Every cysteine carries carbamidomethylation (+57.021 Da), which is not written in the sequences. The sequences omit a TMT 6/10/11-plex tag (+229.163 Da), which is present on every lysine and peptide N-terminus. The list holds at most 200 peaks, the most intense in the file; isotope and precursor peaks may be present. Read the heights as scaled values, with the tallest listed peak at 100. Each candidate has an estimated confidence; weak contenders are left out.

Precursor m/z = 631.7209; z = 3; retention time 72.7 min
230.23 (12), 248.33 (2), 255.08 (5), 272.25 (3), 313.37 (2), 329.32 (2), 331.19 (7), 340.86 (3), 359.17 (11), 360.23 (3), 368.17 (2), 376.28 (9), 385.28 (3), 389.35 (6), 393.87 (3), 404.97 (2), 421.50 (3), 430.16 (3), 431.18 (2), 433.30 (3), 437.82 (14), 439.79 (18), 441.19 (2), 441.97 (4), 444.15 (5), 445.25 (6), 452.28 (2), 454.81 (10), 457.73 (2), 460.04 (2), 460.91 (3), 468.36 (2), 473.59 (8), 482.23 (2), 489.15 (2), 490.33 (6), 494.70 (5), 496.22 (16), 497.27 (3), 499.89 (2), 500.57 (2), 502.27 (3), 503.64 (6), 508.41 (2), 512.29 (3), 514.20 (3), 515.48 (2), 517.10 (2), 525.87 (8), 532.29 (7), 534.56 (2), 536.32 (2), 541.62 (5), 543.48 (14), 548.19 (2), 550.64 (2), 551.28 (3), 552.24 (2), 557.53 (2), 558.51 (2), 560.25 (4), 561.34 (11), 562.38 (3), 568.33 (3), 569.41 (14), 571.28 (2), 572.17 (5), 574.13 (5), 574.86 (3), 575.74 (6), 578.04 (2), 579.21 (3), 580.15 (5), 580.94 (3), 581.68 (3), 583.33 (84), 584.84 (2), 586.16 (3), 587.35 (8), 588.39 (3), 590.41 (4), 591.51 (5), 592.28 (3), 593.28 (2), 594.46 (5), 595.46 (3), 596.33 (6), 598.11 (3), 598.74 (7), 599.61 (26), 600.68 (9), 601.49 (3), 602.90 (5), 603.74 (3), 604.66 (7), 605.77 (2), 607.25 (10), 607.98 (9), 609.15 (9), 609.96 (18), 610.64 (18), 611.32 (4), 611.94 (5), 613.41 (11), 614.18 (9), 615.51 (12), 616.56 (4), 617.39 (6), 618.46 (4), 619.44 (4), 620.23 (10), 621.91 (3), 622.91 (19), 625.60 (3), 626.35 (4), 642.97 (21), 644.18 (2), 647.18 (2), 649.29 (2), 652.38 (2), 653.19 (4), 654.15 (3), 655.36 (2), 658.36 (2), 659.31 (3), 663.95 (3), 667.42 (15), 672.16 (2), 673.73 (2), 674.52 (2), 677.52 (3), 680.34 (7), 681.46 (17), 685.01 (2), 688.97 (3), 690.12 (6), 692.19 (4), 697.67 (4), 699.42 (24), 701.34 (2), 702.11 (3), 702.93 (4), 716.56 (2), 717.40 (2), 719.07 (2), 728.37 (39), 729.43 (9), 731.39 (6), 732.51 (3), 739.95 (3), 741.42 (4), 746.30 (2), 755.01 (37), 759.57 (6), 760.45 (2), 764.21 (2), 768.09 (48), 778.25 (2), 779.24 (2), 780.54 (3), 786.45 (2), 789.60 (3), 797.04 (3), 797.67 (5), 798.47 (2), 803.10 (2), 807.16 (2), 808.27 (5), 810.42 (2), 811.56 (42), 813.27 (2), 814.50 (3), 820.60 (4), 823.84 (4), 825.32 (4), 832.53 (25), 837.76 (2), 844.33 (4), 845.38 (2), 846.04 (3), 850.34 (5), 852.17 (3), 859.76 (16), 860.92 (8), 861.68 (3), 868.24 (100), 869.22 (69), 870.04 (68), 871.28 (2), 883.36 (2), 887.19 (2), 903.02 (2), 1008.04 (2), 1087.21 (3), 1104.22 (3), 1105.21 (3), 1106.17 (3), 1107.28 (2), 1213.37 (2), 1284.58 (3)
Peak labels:
| m/z | ion |
|---|---|
| 272.25 | y2 |
| 385.28 | y3 |
| 532.29 | y4 |
| 728.37 | y6 |
| 543.48 | y7^2 |
| 607.25 | y8^2 |
| 642.97 | y9^2 |
| 699.42 | y10^2 |
| 768.09 | y11^2 |
| 359.17 | b1 |
| 496.22 | b2 |
| 680.34 | b4 |
| 583.33 | b6^2 |
| 681.46 | b8^2 |
| 454.81 | b8^3 |
| 755.01 | b9^2 |
| 811.56 | b10^2 |
| 613.41 | y5-H2O |
| 622.91 | b7-H2O^2 |
| 360.23 | b1 13C |
| 497.27 | b2 13C |
| 729.43 | y6 13C |
Top candidate: EHLAQKPVFLPR, probability 0.99
Mods: only the fixed ones
Precursor mass error: +0.4 ppm
Bond coverage: 9 of 11
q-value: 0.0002
Source protein: Paired amphipathic helix protein Sin3a (SIN3A, Q96ST3)
Residues: 1117-1128
Organism: Homo sapiens
Residues the ladder does not order: P7-V8, P11-R12

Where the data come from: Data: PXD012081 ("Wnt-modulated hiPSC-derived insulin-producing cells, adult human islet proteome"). Sample: Homo sapiens. Sample details: run type: fraction series; material: hiPSC-derived pancreatic endocrine cells and adult pancreatic islets (mixed in TMT pool); extract: basic pH reversed-phase peptide fraction. Proteolysis was carried out with trypsin. The peptide ions were fragmented by CID; the mass spectrometer was Orbitrap Fusion. Fragments were measured at unit resolution, so match them within 0.5 m/z.